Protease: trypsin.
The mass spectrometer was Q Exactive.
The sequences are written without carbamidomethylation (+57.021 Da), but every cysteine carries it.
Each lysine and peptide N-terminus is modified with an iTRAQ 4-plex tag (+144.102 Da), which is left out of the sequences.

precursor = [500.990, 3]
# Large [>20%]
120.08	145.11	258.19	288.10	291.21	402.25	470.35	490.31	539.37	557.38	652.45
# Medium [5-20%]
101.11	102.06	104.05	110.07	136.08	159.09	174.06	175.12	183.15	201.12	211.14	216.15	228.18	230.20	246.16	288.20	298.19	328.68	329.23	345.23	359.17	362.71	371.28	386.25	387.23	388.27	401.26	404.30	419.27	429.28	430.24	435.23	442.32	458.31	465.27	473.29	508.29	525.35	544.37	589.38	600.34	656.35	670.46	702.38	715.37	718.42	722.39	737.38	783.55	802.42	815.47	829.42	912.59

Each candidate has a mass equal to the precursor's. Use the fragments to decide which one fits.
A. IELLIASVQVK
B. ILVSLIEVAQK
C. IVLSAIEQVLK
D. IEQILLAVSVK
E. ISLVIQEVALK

B
The counts of b and y ions that match are 3 for A, 12 for B, 5 for C, 3 for D and 7 for E.

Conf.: near certain
Annotation:
y1 291.21
y2 419.27
y3 490.31
y4 589.38
y5 718.42
b1 258.19
b2 371.28
b3 470.35
b4 557.38
b5 670.46
b6 783.55
b7 912.59
y2-H2O 401.26
y2-NH3 402.25
y3-NH3 473.29
b4-H2O 539.37
b5-H2O 652.45
a1 230.20
internal SL 201.12
Imm-E 102.06
tag ion 145.11